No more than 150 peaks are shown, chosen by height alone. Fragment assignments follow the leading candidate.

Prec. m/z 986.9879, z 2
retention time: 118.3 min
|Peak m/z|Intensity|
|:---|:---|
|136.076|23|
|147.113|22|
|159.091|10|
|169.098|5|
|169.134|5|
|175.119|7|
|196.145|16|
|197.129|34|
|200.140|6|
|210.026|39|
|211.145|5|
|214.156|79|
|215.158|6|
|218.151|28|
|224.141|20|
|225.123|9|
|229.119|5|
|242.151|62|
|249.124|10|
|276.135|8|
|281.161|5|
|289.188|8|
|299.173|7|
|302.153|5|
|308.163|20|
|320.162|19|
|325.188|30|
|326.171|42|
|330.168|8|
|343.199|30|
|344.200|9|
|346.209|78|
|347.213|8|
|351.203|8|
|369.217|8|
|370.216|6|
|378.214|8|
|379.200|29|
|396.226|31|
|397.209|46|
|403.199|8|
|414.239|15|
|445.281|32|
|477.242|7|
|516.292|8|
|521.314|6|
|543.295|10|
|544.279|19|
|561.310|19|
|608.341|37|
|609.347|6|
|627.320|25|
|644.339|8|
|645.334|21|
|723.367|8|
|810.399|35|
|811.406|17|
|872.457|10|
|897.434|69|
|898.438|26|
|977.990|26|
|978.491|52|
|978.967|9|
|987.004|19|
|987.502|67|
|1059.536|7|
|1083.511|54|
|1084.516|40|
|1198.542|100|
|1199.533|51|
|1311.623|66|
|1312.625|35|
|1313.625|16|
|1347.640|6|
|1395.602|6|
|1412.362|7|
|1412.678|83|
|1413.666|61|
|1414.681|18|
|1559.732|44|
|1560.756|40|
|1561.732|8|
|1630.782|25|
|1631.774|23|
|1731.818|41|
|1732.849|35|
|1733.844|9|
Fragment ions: y1 at 147.113, y2 at 218.151, y3 at 289.188, y4 at 346.209, y5 at 445.281, y6 at 608.341, y7 at 723.367, y8 at 810.399, y9 at 897.434, y10 at 1083.511, y11 at 1198.542, y12 at 1311.623, y13 at 1412.678, y14 at 1559.732, y15 at 1630.782, y16 at 1731.818, b2 at 242.151, b3 at 343.199, b4 at 414.239, b5 at 561.310, y2-H2O at 200.140, b2-H2O at 224.141, b2-NH3 at 225.123, b3-H2O at 325.188, b3-NH3 at 326.171, b4-H2O at 396.226, b4-NH3 at 397.209, b5-H2O at 543.295, b5-NH3 at 544.279, b6-H2O at 644.339, b6-NH3 at 645.334, b8-H2O at 872.457, b12-H2O at 1347.640, a2 at 214.156, precursor-H2O++ at 977.990, precursor-NH3++ at 978.491, internal LD at 229.119, internal FT at 249.124, internal VGAA at 299.173, internal TAF-H2O at 302.153, internal TAF at 320.162, internal TLD at 330.168, immonium Y at 136.076, immonium W at 159.091, a2 13C at 215.158, b3 13C at 344.200, y4 13C at 347.213, y6 13C at 609.347, y8 13C at 811.406, y9 13C at 898.438, y10 13C at 1084.516, y12 13C at 1312.625, y12 13C2 at 1313.625, y15 13C at 1631.774
Possible peptides: {"QLTAFTLDWSSDYVGAAK": "confident, 99%"}
Mods: none
Mass error: +1.7 ppm
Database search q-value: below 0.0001

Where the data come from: The enzyme used for digestion was trypsin. Acquired on Q Exactive.